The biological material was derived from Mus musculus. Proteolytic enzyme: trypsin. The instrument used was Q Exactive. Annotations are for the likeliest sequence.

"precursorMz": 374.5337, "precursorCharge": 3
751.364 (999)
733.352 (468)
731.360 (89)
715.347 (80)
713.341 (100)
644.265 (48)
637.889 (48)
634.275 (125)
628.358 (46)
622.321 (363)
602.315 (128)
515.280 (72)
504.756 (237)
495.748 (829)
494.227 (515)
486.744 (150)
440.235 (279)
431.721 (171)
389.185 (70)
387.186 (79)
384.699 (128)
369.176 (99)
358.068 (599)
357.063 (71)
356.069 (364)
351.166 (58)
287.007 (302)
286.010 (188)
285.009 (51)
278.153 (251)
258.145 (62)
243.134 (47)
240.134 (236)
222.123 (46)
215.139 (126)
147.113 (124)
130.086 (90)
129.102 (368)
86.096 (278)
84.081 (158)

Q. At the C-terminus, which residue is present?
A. Lysine (K)

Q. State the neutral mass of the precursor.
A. Using (m/z − 1.00728) × 3, the mass is 1120.579 Da.

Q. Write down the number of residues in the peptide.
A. Residue count: 9.

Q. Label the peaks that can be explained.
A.
ion	m/z
y1 +K	147.113
y2 +M	278.153
y4 +SE	494.227
y5 +K	622.321
y6 +E	751.364
y7(2+) +K	440.235
y8(2+) +E	504.756
b2 +LE	243.134
y1-H2O	129.102
y1-NH3	130.086
y3-H2O	389.185
y6-H2O	733.352
y7-NH3(2+)	431.721
y8-H2O(2+)	495.748
a2	215.139
internal EK-H2O	240.134
internal EK	258.145
internal EKE-H2O	369.176
internal EKE	387.186
internal EKEK	515.280
Imm-K-NH3	84.081
Imm-L/I	86.096

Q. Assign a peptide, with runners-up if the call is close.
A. LEKEKSEMK [99%]

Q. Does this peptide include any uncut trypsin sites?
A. 2 missed, following K3 and K5.

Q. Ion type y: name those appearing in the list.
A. y1, y2, y4, y5, y6, y7 and y8.

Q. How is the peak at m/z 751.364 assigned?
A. m/z 751.364 is labelled y6, which refers to the last 6 residues (EKSEMK), charge 1+.

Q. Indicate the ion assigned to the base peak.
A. m/z 751.364 is due to y6, that is, the last 6 residues (EKSEMK), charge 1+.